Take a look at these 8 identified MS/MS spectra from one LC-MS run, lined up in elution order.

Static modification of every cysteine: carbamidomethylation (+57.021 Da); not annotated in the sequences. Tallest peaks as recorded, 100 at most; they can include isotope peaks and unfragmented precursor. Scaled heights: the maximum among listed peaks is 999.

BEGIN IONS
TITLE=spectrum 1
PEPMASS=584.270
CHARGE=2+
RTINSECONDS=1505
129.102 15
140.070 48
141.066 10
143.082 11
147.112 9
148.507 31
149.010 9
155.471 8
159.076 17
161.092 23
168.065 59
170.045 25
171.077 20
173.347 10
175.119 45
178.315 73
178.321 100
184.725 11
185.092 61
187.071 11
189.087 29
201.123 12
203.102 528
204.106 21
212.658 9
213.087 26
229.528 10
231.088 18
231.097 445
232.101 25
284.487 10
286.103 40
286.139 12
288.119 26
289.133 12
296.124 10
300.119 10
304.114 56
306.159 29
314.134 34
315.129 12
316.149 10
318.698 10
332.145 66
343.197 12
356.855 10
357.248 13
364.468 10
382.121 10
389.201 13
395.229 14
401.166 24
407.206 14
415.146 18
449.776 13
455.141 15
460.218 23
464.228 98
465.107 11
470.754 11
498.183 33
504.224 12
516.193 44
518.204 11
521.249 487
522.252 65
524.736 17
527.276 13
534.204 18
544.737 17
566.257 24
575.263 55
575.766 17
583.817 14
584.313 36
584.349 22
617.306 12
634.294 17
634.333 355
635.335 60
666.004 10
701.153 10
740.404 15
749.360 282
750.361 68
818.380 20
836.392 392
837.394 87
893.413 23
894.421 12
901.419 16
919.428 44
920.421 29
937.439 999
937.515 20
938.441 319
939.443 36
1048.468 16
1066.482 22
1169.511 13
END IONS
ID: TETSDLGGTMR (prob. 0.99)
Elemental formula: C45H78N14O20S
Bonds covered: 10 of 10
Annotation: y9 = 937.439 | a2 = 203.102 | y5 = 521.249 | b2 = 231.097 | y8 = 836.392 | y6 = 634.333 | y9 iso1 = 938.441 | y7 = 749.360 | y4 = 464.228 | y8 iso1 = 837.394 | y7 iso1 = 750.361 | b3 = 332.145 | y5 iso1 = 522.252 | y6 iso1 = 635.335 | internal TSD = 304.114 | p-18(2+) = 575.263 | y1 = 175.119 | b5-18 = 516.193 | y9-18 = 919.428 | internal TSD-18 = 286.103 | y9 iso2 = 939.443 | b3-18 = 314.134 | internal TS = 189.087 | y2 = 306.159 | b2-18 = 213.087 | b2 iso1 = 232.101 | b4-18 = 401.166 | y9-18(2+) = 460.218 | internal TS-28 = 161.092 | y10 = 1066.482 | a2 iso1 = 204.106 | y8-18 = 818.380 | internal TS-18 = 171.077 | b5 = 534.204 | internal GT = 159.076 | p-18(2+) iso1 = 575.766 | y10-18(2+) = 524.736 | y10-18 = 1048.468 | y3 = 407.206 | y6-17 = 617.306 | internal DLG = 286.139 | y5-17 = 504.224 | y2-17 = 289.133 | internal SDL = 316.149 | internal GT-18 = 141.066

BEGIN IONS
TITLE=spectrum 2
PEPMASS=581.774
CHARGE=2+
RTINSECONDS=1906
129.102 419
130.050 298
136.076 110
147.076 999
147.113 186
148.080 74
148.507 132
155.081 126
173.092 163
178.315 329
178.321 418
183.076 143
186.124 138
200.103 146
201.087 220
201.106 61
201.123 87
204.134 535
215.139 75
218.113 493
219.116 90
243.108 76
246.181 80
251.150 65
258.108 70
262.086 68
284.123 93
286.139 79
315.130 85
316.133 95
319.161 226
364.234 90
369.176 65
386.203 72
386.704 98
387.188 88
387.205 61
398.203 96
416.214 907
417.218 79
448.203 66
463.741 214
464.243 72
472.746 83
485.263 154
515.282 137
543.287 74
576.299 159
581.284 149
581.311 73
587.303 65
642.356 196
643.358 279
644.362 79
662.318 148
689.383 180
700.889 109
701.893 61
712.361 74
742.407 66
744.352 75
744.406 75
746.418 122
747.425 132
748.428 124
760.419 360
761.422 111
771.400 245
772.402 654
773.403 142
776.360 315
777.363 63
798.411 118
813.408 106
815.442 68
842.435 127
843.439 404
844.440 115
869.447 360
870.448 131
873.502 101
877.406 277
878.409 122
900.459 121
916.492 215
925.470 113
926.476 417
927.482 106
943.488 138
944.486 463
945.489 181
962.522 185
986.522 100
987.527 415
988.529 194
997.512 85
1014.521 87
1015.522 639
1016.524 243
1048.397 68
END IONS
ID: GDLTNM(ox)VPDGK (prob. 0.99)
Elemental formula: C47H79N13O19S
Bonds covered: 8 of 10
Annotation: y4 = 416.214 | y2 = 204.134 | y1-18 = 129.102 | y7 = 776.360 | y8 = 877.406 | y3 = 319.161 | y1 = 147.113 | y6 = 662.318 | y2-18 = 186.124 | y5 = 515.282 | y8 iso1 = 878.409 | y8-64 = 813.408 | y4-18 = 398.203 | b4 = 387.188 | b3 = 286.139 | y4 iso1 = 417.218 | y7-64 = 712.361 | b4-18 = 369.176 | y7 iso1 = 777.363
Likely also present: RVEASVEATAQ (2+, m/z 580.80): y1 = 147.076 | y2 = 218.113 | b5 = 543.287 | b6 = 642.356 | b7 = 771.400 | b8 = 842.435 | b9 = 943.488 | b10 = 1014.521

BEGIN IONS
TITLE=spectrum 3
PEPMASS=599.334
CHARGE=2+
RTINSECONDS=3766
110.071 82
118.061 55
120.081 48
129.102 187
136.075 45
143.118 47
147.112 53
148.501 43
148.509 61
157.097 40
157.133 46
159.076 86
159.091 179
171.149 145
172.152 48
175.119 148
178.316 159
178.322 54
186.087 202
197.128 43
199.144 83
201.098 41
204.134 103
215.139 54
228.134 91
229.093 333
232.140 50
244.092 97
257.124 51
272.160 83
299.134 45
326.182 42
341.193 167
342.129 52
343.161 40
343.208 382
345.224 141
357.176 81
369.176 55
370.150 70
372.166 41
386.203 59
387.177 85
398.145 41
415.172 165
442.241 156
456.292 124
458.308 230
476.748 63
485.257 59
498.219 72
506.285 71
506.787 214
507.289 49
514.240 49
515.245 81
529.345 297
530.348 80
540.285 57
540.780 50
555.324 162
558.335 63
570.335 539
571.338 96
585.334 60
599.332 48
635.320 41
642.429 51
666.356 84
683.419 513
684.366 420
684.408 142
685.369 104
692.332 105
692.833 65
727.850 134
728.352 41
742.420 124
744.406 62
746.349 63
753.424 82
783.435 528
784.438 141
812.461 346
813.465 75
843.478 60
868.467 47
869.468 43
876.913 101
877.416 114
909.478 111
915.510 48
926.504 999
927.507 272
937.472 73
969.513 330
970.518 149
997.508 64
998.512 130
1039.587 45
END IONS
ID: TGINEINLPAR (prob. 0.99)
Elemental formula: C51H88N16O17
Bonds covered: 8 of 10
Annotation: y8 = 926.504 | y5 = 570.335 | y6 = 683.419 | y3 = 343.208 | y7 = 812.461 | y8 iso1 = 927.507 | y1 = 175.119 | y4 = 456.292 | y8-17 = 909.478 | y5 iso1 = 571.338 | b2 = 159.076 | b3 = 272.160 | internal INE = 357.176 | b5 = 515.245 | y7 iso1 = 813.465 | b5-17 = 498.219 | b4 = 386.203 | b4-17 = 369.176 | p(2+) = 599.332 | y9 = 1039.587 | y3-17 = 326.182

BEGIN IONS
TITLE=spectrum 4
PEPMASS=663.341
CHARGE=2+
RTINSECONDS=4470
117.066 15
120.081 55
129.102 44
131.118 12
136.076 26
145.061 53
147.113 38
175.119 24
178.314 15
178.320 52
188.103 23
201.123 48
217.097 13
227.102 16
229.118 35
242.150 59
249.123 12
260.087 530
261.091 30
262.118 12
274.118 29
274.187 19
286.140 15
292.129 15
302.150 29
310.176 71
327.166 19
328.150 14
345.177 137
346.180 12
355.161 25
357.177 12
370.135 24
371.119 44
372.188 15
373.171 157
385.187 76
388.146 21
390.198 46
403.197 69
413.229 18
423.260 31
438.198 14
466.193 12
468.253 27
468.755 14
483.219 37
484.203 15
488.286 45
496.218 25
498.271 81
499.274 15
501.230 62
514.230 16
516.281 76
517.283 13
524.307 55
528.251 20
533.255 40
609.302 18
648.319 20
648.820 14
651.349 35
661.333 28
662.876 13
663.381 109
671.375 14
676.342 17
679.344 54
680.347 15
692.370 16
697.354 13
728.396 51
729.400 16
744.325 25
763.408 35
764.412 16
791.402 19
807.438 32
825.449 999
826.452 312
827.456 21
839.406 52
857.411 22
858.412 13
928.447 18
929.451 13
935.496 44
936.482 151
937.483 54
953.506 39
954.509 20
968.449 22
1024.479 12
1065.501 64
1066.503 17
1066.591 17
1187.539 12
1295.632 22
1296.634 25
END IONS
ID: SGDLQPGFTIYK (prob. 0.99)
Elemental formula: C61H92N14O19
Bonds covered: 10 of 11
Annotation: y7 = 825.449 | b3 = 260.087 | y7 iso1 = 826.452 | b4 = 373.171 | y8-17 = 936.482 | a4 = 345.177 | internal PGFTI = 516.281 | y2 = 310.176 | internal PGFT = 403.197 | b5 = 501.230 | internal LQ = 242.150 | y4 = 524.307 | imm. F = 120.081 | y8-17 iso1 = 937.483 | internal PGFTIY = 679.344 | b2 = 145.061 | y6 = 728.396 | internal DL-28 = 201.123 | y1-18 = 129.102 | y8-18 = 935.496 | y8 = 953.506 | y1 = 147.113 | b5-18 = 483.219 | internal DL = 229.118 | y7-18 = 807.438 | y3 = 423.260 | b3 iso1 = 261.091 | internal PGF = 302.150 | y8-18(2+) = 468.253 | imm. Y = 136.076 | b4-18 = 355.161 | y7 iso2 = 827.456 | y8 iso1 = 954.509 | y7(2+) = 413.229 | y9 = 1066.591 | y6 iso1 = 729.400 | a2 = 117.066 | b5-17 = 484.203 | internal GDL = 286.140 | internal PGFTIY iso1 = 680.347 | y5 = 671.375 | y8-18(2+) iso1 = 468.755 | internal PGFTI iso1 = 517.283 | a4 iso1 = 346.180 | internal DLQ = 357.177 | internal FT = 249.123

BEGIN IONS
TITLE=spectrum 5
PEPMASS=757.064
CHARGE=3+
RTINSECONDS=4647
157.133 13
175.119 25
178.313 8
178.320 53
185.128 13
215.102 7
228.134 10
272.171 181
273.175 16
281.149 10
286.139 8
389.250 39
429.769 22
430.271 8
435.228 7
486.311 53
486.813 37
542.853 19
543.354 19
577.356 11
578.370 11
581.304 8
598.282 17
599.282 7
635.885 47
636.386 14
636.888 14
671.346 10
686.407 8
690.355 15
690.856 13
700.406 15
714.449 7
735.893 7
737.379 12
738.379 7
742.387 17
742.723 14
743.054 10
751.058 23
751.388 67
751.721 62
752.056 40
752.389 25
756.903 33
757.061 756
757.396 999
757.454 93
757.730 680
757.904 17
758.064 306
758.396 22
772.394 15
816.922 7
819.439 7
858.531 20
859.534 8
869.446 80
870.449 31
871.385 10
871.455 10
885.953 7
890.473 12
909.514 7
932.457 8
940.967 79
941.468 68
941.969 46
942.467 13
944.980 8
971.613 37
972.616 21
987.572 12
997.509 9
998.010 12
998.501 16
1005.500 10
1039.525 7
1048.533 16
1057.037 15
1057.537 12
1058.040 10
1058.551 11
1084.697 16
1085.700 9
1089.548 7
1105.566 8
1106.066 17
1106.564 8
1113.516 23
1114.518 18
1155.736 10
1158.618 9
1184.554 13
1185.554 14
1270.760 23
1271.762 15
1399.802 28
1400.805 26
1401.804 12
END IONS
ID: RTLHEVVSGERDALMADITR (prob. 0.99)
Elemental formula: C94H161N31O32S
Bonds covered: 10 of 19
Annotation: p(3+) iso1 = 757.396 | p(3+) = 757.061 | p(3+) iso2 = 757.730 | p(3+) iso3 = 758.064 | b17(2+) = 940.967 | b17(2+) iso1 = 941.468 | p-17(3+) = 751.388 | p-17(3+) iso1 = 751.721 | b17(2+) iso2 = 941.969 | p-17(3+) iso2 = 752.056 | y3 = 389.250 | p-17(3+) iso3 = 752.389 | y1 = 175.119 | p-18(3+) = 751.058 | y19-17(2+) = 1048.533 | y19(2+) = 1057.037 | b12(2+) = 690.355 | b12(2+) iso1 = 690.856 | b17(2+) iso3 = 942.467 | b18(2+) iso1 = 998.010 | y19(2+) iso1 = 1057.537 | y8 = 890.473 | y19(2+) iso3 = 1058.551 | y19(2+) iso2 = 1058.040 | y9 = 1005.500 | y18(3+) = 671.346 | b18(2+) = 997.509 | b17-17(2+) = 932.457 | y10(2+) = 581.304 | y7 = 819.439 | y15(2+) = 816.922 | b19-17(2+) = 1039.525

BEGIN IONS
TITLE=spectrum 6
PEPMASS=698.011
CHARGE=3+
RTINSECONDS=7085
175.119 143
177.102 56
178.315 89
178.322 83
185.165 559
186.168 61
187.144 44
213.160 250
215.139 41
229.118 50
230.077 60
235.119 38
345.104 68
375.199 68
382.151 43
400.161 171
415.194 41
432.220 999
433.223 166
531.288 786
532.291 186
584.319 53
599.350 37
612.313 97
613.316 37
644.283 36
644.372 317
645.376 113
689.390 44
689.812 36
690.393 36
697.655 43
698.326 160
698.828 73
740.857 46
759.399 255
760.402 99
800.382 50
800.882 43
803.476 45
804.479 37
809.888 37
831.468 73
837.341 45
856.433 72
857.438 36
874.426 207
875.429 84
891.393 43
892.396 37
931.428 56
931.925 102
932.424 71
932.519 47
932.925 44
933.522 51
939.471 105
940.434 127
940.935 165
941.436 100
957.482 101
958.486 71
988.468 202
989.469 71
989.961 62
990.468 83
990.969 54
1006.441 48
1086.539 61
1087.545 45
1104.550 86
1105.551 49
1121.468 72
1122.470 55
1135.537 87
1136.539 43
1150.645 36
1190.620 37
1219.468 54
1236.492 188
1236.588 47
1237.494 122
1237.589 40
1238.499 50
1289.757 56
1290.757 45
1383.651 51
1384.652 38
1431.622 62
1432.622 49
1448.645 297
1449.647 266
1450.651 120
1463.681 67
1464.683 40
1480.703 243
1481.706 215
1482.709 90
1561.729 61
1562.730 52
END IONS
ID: IVFDHPFTFNDDLVGAER (prob. 0.99)
Elemental formula: C96H138N24O29
Bonds covered: 13 of 17
Annotation: y4 = 432.220 | y5 = 531.288 | a2 = 185.165 | y6 = 644.372 | b12 = 1448.645 | b12 iso1 = 1449.647 | y7 = 759.399 | b2 = 213.160 | y13 = 1480.703 | y13 iso1 = 1481.706 | y8 = 874.426 | y9 = 988.468 | y5 iso1 = 532.291 | internal FDH = 400.161 | y4 iso1 = 433.223 | y16(2+) iso1 = 940.935 | y1 = 175.119 | y16(2+) = 940.434 | b12 iso2 = 1450.651 | y6 iso1 = 645.376 | b8-18 = 939.471 | y16-17(2+) = 931.925 | b8 = 957.482 | y16(2+) iso2 = 941.436 | y7 iso1 = 760.402 | b5 = 612.313 | y13 iso2 = 1482.709 | y10 = 1135.537 | b9 = 1104.550 | y8 iso1 = 875.429 | y9 iso2 = 990.468 | b7 = 856.433 | y16-17(2+) iso1 = 932.424 | b8 iso1 = 958.486 | y9 iso1 = 989.469 | y3 = 375.199 | internal NDD = 345.104 | y13-17 = 1463.681 | b12-17 = 1431.622 | a2 iso1 = 186.168 | b13 = 1561.729 | b9-18 = 1086.539 | internal ND = 230.077 | y16-18(2+) = 931.428 | a5 = 584.319 | b13 iso1 = 1562.730 | y12 = 1383.651 | internal DL = 229.118 | y14-18(2+) = 800.382 | b12-17 iso1 = 1432.622 | b9 iso1 = 1105.551 | y11 = 1236.588 | y13(2+) = 740.857 | b9-18 iso1 = 1087.545 | y16-17(2+) iso2 = 932.925 | y14-18(2+) iso1 = 800.882 | y10 iso1 = 1136.539 | y4-17 = 415.194 | y11 iso1 = 1237.589 | y13-17 iso1 = 1464.683 | y12 iso1 = 1384.652 | internal HP = 235.119 | b5 iso1 = 613.316 | b7 iso1 = 857.438

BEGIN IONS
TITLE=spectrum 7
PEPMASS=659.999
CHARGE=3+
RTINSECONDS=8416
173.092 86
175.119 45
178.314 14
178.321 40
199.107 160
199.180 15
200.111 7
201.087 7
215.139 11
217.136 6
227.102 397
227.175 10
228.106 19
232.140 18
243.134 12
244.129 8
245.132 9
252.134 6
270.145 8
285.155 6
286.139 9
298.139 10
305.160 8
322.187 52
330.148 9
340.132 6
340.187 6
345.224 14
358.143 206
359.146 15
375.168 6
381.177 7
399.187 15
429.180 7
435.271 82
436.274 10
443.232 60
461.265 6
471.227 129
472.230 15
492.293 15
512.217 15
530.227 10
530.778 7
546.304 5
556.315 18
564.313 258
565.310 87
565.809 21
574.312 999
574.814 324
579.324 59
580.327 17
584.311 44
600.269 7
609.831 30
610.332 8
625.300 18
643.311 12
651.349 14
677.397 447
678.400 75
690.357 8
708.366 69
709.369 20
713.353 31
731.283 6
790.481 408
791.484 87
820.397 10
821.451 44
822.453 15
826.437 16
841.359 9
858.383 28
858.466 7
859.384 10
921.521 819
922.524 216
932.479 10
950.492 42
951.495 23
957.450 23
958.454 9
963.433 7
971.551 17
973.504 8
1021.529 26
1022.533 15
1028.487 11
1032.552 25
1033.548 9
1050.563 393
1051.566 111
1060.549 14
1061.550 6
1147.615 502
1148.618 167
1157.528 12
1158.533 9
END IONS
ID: LLDEESGNVAELESFIGR (prob. 0.90)
Elemental formula: C85H136N22O32
Bonds covered: 11 of 17
Annotation: y6 = 708.366 | y5 = 579.324 | y1 = 175.119 | y7 = 821.451 | y8 = 950.492 | b8 = 858.383 | y9 = 1021.529 | y8 iso1 = 951.495 | b9 = 957.450 | y6 iso1 = 709.369 | y2 = 232.140 | y5 iso1 = 580.327 | y9 iso1 = 1022.533 | a2 = 199.180 | y4 = 492.293 | y7 iso1 = 822.453 | y3 = 345.224 | b11 = 1157.528 | b10 = 1028.487 | b2 = 227.175 | y8-18 = 932.479 | b8 iso1 = 859.384 | b9 iso1 = 958.454 | b8-17 = 841.359 | b11 iso1 = 1158.533 | y6-18 = 690.357
Likely also present: TAPEMLIELFR (2+, m/z 660.36): b2 = 173.092 | b3 = 270.145 | y2 = 322.187 | b4 = 399.187 | y3 = 435.271 | b5 = 530.227 | y4 = 564.313 | b6 = 643.311 | y5 = 677.397 | y6 = 790.481 | y7 = 921.521 | y8 = 1050.563 | y9 = 1147.615

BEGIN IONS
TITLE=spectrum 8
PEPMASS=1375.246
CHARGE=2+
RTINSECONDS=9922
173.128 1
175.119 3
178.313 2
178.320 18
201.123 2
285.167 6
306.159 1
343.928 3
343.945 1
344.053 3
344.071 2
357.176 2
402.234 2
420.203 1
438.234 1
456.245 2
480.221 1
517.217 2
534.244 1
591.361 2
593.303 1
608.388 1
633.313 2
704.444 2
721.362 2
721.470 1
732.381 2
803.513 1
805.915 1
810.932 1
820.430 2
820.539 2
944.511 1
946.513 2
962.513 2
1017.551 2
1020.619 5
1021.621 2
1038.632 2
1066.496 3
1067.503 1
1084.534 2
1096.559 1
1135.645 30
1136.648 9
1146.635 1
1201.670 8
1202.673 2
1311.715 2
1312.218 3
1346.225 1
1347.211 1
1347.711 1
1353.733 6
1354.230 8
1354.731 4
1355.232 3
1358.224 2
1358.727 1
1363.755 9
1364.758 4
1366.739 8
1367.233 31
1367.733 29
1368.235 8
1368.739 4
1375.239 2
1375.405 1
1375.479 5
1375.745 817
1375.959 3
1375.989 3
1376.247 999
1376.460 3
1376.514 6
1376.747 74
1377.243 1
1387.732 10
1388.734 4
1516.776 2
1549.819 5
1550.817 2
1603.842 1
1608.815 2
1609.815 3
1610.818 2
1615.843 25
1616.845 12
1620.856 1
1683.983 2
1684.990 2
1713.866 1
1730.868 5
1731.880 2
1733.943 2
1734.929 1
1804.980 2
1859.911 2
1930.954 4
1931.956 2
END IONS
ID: VHNELQVMDPITLLAISNDALLTTK (prob. 0.90)
Elemental formula: C121H205N31O39S
Bonds covered: 7 of 24
Annotation: y21(2+) = 1135.645 | p-17(2+) = 1366.739 | b9 = 1066.496 | y16 = 1683.983 | p(2+) = 1375.239 | y16 iso1 = 1684.990 | b6 = 721.362 | b7 = 820.430 | internal NEL = 357.176 | y9 = 962.513 | b9 iso1 = 1067.503 | y11 = 1146.635 | b4 = 480.221 | y9-18 = 944.511 | b5 = 593.303 | b14 = 1603.842

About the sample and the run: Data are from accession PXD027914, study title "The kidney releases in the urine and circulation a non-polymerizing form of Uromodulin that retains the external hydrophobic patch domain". Experimental condition: organism: Homo sapiens; method: Orbitrap Fusion Lumos, trypsin digest, EThcD. The protease here was trypsin. Peptides were fragmented with HCD.